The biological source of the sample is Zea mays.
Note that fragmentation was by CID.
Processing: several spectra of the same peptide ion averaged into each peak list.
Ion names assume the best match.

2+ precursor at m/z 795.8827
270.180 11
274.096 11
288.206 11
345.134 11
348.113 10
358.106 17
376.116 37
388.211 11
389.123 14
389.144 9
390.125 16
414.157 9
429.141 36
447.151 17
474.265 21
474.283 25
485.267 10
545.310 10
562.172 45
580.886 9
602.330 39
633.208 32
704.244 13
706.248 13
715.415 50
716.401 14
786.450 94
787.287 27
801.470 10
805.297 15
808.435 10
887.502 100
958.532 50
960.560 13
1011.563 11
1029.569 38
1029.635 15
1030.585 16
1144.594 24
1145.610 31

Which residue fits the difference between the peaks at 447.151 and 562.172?
The spacing comes out at 115.021. That corresponds to aspartate (D), residue mass 115.027.

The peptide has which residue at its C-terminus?
It is arginine (R).

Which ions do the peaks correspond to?
474.28 y3 +WIR, 545.31 y4 +A, 602.33 y5 +G, 715.42 y6 +L, 786.45 y7 +A, 887.50 y8 +T, 958.53 y9 +A, 1029.57 y10 +A, 1144.59 y11 +D, 376.12 b3 +(ac)-MDS, 447.15 b4 +A, 562.17 b5 +D, 633.21 b6 +A, 704.24 b7 +A, 805.30 b8 +T, 1011.56 y10-H2O, 358.11 b3-H2O, 429.14 b4-H2O, 787.29 b8-H2O, 348.11 a3, 274.10 DSA internal, 345.13 SADA internal, 389.12 DSAD internal, 1030.59 y10 isotope, 1145.61 y11 isotope

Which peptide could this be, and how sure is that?
(ac)-MDSADAATALGAWIR
Posterior probability: 99%
Runners-up: none close

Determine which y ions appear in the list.
y3, y4, y5, y6, y7, y8, y9, y10 and y11.

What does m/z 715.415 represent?
The peak at m/z 715.415 is y6: the last 6 residues (LGAWIR), charge 1+.

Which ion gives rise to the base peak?
The m/z 887.502 peak is y8, meaning the last 8 residues (TALGAWIR), charge 1+.